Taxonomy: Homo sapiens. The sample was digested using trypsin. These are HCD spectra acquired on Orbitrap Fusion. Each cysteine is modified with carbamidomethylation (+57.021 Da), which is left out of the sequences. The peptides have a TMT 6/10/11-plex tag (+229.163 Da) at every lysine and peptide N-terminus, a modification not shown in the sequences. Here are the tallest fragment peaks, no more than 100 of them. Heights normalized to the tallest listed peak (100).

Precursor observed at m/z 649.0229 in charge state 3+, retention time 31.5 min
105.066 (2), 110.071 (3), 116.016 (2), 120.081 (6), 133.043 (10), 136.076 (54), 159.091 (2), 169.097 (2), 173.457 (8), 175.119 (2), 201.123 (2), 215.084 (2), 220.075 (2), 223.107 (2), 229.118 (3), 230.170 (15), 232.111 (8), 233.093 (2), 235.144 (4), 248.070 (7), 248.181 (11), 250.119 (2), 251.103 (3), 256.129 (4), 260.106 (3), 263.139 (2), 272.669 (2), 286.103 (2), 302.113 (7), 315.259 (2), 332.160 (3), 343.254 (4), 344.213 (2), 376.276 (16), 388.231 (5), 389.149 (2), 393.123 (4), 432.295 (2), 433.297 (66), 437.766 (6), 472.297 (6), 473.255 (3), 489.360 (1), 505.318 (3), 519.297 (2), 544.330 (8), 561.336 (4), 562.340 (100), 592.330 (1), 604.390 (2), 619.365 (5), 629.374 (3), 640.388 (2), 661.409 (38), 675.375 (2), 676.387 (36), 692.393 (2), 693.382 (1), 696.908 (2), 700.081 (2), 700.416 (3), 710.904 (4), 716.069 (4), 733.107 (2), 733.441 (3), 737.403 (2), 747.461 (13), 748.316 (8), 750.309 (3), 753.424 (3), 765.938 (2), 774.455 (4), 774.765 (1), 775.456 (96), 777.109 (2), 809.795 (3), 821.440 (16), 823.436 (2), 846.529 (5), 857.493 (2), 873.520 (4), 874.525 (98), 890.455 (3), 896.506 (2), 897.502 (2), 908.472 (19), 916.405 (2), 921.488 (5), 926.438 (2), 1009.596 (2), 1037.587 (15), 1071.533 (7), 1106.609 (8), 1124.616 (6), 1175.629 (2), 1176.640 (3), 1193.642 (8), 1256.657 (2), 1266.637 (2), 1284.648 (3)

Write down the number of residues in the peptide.
Residues: 13.

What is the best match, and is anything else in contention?
IEFGVVYSCVEGK, probability 99%

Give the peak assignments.
mz,ion
120.081,immonium F
133.043,immonium C(cam)
136.076,immonium Y
201.123,internal-VE-28
220.075,internal-SC-28
223.107,internal-YS-28
229.118,internal-VE
230.170,intact tag
232.111,internal-CV-28
233.093,internal-YS-18
235.144,internal-VY-28
248.070,internal-SC
251.103,internal-YS
260.106,internal-CV
263.139,internal-VY
272.669,y3-18(2+)
315.259,a1
343.254,b1
376.276,y1
389.149,internal-CVE
433.297,y2
472.297,b2
544.330,y3-18
562.340,y3
619.365,b3
661.409,y4
676.387,b4
747.461,a5
775.456,b5
821.440,y5
846.529,a6
874.525,b6
890.455,y6-18
908.472,y6
1009.596,a7
1037.587,b7
1071.533,y7
1106.609,b8-18
1124.616,b8
1256.657,a9
1266.637,b9-18
1284.648,b9

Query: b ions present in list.
b1, b2, b3, b4, b5, b6, b7, b8 and b9.

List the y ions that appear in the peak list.
y1, y2, y3, y4, y5, y6 and y7.

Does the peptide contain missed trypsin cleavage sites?
No missed cleavages.